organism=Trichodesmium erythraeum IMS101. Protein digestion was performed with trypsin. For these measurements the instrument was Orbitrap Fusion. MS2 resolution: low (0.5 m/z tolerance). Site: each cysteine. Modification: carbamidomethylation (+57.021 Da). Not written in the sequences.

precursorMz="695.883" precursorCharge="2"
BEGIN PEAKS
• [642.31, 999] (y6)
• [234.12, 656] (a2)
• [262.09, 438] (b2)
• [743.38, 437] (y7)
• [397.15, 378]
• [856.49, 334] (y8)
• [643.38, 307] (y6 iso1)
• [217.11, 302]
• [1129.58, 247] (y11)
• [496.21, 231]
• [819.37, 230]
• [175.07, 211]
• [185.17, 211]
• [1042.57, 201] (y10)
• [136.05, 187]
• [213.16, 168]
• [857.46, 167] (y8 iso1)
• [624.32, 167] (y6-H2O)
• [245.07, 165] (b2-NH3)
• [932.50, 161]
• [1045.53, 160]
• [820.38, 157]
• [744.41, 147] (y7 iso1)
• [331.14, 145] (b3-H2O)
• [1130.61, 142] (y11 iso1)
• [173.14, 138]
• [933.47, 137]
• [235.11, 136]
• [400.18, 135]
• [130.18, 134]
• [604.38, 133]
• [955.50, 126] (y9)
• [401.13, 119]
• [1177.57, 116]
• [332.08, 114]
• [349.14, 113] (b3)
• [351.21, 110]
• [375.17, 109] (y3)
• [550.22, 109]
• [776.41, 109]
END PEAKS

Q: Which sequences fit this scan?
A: NFSSVLTPGLEVK
Match confidence: almost certain